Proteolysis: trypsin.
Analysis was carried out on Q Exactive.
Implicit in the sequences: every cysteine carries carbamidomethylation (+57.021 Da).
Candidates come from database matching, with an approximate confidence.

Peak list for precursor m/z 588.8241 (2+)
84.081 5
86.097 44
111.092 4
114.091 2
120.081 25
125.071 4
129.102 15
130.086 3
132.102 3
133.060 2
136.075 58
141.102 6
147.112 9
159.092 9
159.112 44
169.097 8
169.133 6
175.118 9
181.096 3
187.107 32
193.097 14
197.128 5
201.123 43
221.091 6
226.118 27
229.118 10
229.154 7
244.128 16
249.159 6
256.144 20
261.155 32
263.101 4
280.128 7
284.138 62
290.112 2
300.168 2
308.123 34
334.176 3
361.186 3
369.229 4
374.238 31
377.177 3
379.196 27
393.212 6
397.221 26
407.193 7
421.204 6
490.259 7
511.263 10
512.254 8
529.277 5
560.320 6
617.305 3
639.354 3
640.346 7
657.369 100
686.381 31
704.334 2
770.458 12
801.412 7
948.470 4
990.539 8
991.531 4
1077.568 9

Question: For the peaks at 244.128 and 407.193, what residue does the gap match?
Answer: It works out to 163.065, which fits tyrosine (Y) (residue mass 163.063).

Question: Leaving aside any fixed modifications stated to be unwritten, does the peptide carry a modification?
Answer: No.

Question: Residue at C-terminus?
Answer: Lysine, i.e. K.

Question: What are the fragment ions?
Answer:
| m/z | ion |
|---|---|
| 84.08 | imm(K-NH3) |
| 86.10 | imm(L/I) |
| 129.10 | y1-H2O |
| 130.09 | y1-NH3 |
| 136.08 | imm(Y) |
| 147.11 | y1 |
| 159.09 | imm(W) |
| 159.11 | a2 |
| 169.10 | b2-H2O |
| 187.11 | b2 |
| 193.10 | int(GY-CO) |
| 221.09 | int(GY) |
| 226.12 | b3-H2O |
| 244.13 | b3 |
| 256.14 | int(PW-CO) |
| 261.16 | y2 |
| 284.14 | int(PW) |
| 290.11 | int(SGY-H2O) |
| 300.17 | int(WI) |
| 308.12 | int(SGY) |
| 334.18 | int(GYI) |
| 374.24 | y3 |
| 379.20 | a4 |
| 397.22 | int(IPW) |
| 407.19 | b4 |
| 421.20 | int(SGYI) |
| 511.26 | int(PWIN) |
| 560.32 | y4 |
| 640.35 | y5-NH3 |
| 657.37 | y5 |
| 770.46 | y6 |
| 990.54 | y8 |
| 1077.57 | y9 |

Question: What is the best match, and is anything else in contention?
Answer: VSGYIPWINK
Reliability: confident, 99%
Another precursor seems to contribute: DLFDPVISDR, charge 2, m/z 588.80; its peaks: y1 175.12, b2 229.12, y3 377.18, y4 490.26, y6 686.38, y7 801.41, y8 948.47